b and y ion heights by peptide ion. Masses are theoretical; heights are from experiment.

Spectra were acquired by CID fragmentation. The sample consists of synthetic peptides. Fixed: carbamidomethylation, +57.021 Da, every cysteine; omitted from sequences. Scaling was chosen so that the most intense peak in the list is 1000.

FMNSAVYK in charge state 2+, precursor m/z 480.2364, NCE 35
681.357 1000 (y6)
279.116 173 (b2)
812.397 106 (y7)
567.314 95 (y5)
310.176 72 (y2)
813.360 48 (b7)
409.245 44 (y3)
393.159 32 (b3)
650.297 20 (b6)
406.702 14 (y7++)
147.113 13 (y1)
551.228 12 (b5)
341.182 3 (y6++)
240.644 2 (y4++)
284.160 2 (y5++)

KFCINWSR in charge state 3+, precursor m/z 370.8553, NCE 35
448.230 1000 (y3)
332.168 848 (b5++)
262.151 341 (y2)
549.285 226 (b4)
281.640 201 (y4++)
436.201 198 (b3)
562.273 178 (y4)
224.619 161 (y3++)
275.146 146 (b4++)
663.328 123 (b5)
425.207 113 (b6++)
338.182 56 (y5++)
418.198 54 (y6++)
276.171 52 (b2)
175.119 46 (y1)
491.732 32 (y7++)
468.723 11 (b7++)
218.604 9 (b3++)

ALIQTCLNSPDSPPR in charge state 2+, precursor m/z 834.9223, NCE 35
668.336 1000 (y6)
755.368 622 (y7)
869.411 487 (y8)
1001.508 486 (b9)
369.224 472 (y3)
1243.574 413 (y11)
742.862 395 (y13++)
1300.620 374 (b12)
1142.526 366 (y10)
456.257 288 (y4)
686.320 267 (y12++)
982.495 260 (y9)
914.476 198 (b8)
800.433 184 (b7)
1213.588 131 (b11)
1371.632 122 (y12)
687.349 118 (b6)
527.319 73 (b5)
426.271 42 (b4)
571.283 31 (y5)
298.213 29 (b3)
272.172 21 (y2)
1397.673 20 (b13)
799.404 19 (y14++)
622.290 18 (y11++)
1098.561 14 (b10)
1484.716 12 (y13)
1494.726 9 (b14)
378.188 5 (y7++)
435.209 1 (y8++)

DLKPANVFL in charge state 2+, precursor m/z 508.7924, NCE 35
738.414 1000 (b7)
443.245 865 (b8++)
279.170 405 (y2)
369.711 282 (b7++)
885.483 272 (b8)
660.372 257 (y6)
788.466 182 (y7)
639.346 109 (b6)
357.213 95 (b3)
229.118 56 (b2)
378.239 43 (y3)
492.282 19 (y4)
525.303 18 (b5)
451.279 7 (y8++)
320.177 3 (b6++)
563.319 2 (y5)
454.266 2 (b4)
263.155 1 (b5++)
901.551 1 (y8)

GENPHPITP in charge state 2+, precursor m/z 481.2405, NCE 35
846.410 1000 (b8)
423.709 250 (b8++)
775.410 217 (y7)
745.363 211 (b7)
661.367 182 (y6)
217.118 156 (y2)
187.071 137 (b2)
452.730 129 (y8++)
427.255 82 (y4)
388.208 78 (y7++)
564.314 73 (y5)
301.114 67 (b3)
535.226 64 (b5)
331.187 35 (y6++)
632.279 10 (b6)
268.117 8 (b5++)
398.167 5 (b4)
904.452 4 (y8)
373.185 3 (b7++)

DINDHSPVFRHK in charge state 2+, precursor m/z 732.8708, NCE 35
783.462 1000 (y6)
659.818 860 (b11++)
504.280 856 (y8++)
675.357 690 (y11++)
870.494 493 (y7)
682.279 487 (b6)
595.247 272 (b5)
1007.553 263 (y8)
440.273 215 (y3)
587.341 215 (y4)
1181.570 190 (b10)
618.815 190 (y10++)
878.400 113 (b8)
1025.469 112 (b9)
686.410 89 (y5)
458.188 76 (b4)
1318.629 70 (b11)
591.289 62 (b10++)
284.172 42 (y2)
435.751 42 (y7++)
1122.580 39 (y9)
343.161 28 (b3)
1236.623 25 (y10)
229.118 19 (b2)
513.238 19 (b9++)
779.332 17 (b7)
439.704 15 (b8++)
392.235 15 (y6++)
341.643 5 (b6++)
390.170 3 (b7++)

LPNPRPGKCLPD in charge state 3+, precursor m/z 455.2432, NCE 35
625.819 1000 (y11++)
577.293 932 (y10++)
615.842 453 (b11++)
567.316 421 (b10++)
520.271 404 (y9++)
231.098 151 (y2)
422.240 143 (b4)
211.144 139 (b2)
632.307 137 (y5)
325.187 84 (b3)
430.759 79 (b8++)
578.341 65 (b5)
504.212 44 (y4)
345.168 35 (y6++)
338.200 33 (b6++)
134.045 32 (y1)
344.182 29 (y3)
289.674 17 (b5++)
786.381 13 (y7)
675.394 12 (b6)
1020.541 7 (b9)
1039.535 6 (y9)
732.415 4 (b7)
471.745 2 (y8++)
689.329 2 (y6)

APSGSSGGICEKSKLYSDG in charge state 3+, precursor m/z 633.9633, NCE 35
866.396 1000 (y17++)
822.880 301 (y16++)
750.854 179 (y14++)
794.370 139 (y15++)
707.338 129 (y13++)
566.259 85 (b12++)
914.923 52 (y18++)
769.373 51 (y7)
593.774 45 (y10++)
601.258 36 (b8)
811.896 35 (b16++)
554.246 26 (y5)
897.468 26 (y8)
441.162 24 (y4)
678.827 24 (y12++)
730.364 21 (b15++)
855.412 20 (b17++)
682.341 18 (y6)
449.237 18 (y8++)
714.342 17 (b9)
487.215 17 (b6)
400.183 12 (b5)
544.236 12 (b7)
673.822 12 (b14++)
278.098 11 (y3)
1026.510 11 (y9)
256.129 11 (b3)
1186.541 9 (y10)
1003.415 9 (b11)
313.151 7 (b4)
650.316 6 (y11++)
874.372 5 (b10)
341.674 4 (y6++)
385.190 4 (y7++)
191.066 3 (y2)
1356.646 1 (y12)
1218.542 1 (b13)
1413.668 1 (y13)
1131.510 1 (b12)

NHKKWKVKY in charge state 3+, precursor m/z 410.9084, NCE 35
525.322 1000 (b8++)
490.308 486 (y7++)
182.081 278 (y1)
252.109 201 (b2)
362.213 179 (y5++)
508.299 137 (b4)
558.837 94 (y8++)
426.261 88 (y6++)
537.340 79 (y4)
380.204 73 (b3)
461.275 70 (b7++)
347.693 43 (b5++)
723.419 43 (y5)
269.173 38 (y4++)
254.653 36 (b4++)
310.176 30 (y2)
921.542 13 (b7)
822.473 10 (b6)
694.378 8 (b5)
851.514 8 (y6)
205.126 4 (y3++)
190.606 2 (b3++)

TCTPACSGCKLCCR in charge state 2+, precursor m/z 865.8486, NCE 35
684.786 1000 (y11++)
735.309 396 (y12++)
1368.564 257 (y11)
1040.443 147 (y8)
1200.474 124 (y9)
495.180 123 (y3)
608.264 119 (y4)
953.411 95 (y7)
600.741 81 (y9++)
736.359 73 (y5)
815.325 52 (y13++)
1271.511 46 (y10)
1236.517 45 (b11)
896.390 45 (y6)
1469.612 43 (y12)
636.259 37 (y10++)
335.150 26 (y2)
363.133 23 (b3)
691.254 22 (b6)
262.086 20 (b2)
460.186 20 (b4)
1556.578 19 (b13)
1396.548 18 (b12)
1123.433 17 (b10)
531.223 13 (b5)
995.338 10 (b9)
778.286 8 (b7)
520.725 6 (y8++)
477.209 6 (y7++)
562.220 1 (b10++)

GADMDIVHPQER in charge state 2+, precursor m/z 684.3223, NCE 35
529.273 1000 (y4)
666.332 978 (y5)
839.372 667 (b8)
765.400 402 (y6)
562.779 287 (y9++)
603.244 175 (b6)
878.484 157 (y7)
702.313 133 (b7)
993.511 116 (y8)
620.293 103 (y10++)
490.160 88 (b5)
1193.526 48 (b11)
439.746 41 (y7++)
497.259 40 (y8++)
432.220 25 (y3)
375.133 25 (b4)
244.093 22 (b3)
936.424 15 (b9)
1124.552 13 (y9)
1064.483 12 (b10)
304.162 11 (y2)
1239.579 4 (y10)
383.204 3 (y6++)
420.189 1 (b8++)

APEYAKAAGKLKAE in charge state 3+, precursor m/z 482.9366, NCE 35
639.856 1000 (y12++)
575.335 573 (y11++)
688.383 247 (y13++)
614.856 156 (b12++)
394.237 140 (y8++)
493.803 133 (y10++)
650.375 109 (b13++)
645.393 105 (y6)
494.267 100 (b10++)
461.203 92 (b4)
458.285 92 (y9++)
169.097 83 (b2)
787.467 66 (y8)
298.140 64 (b3)
358.719 56 (y7++)
716.430 53 (y7)
219.098 43 (y2)
660.335 43 (b6)
532.240 36 (b5)
323.200 31 (y6++)
550.809 26 (b11++)
148.060 26 (y1)
401.708 25 (b8++)
347.193 25 (y3)
366.190 25 (b7++)
588.372 23 (y5)
731.372 13 (b7)
330.671 13 (b6++)
802.409 12 (b8)
294.689 11 (y5++)
915.562 10 (y9)
859.431 9 (b9)
986.599 4 (y10)
987.526 4 (b10)
230.642 3 (y4++)
1100.610 2 (b11)
1149.663 2 (y11)
174.100 1 (y3++)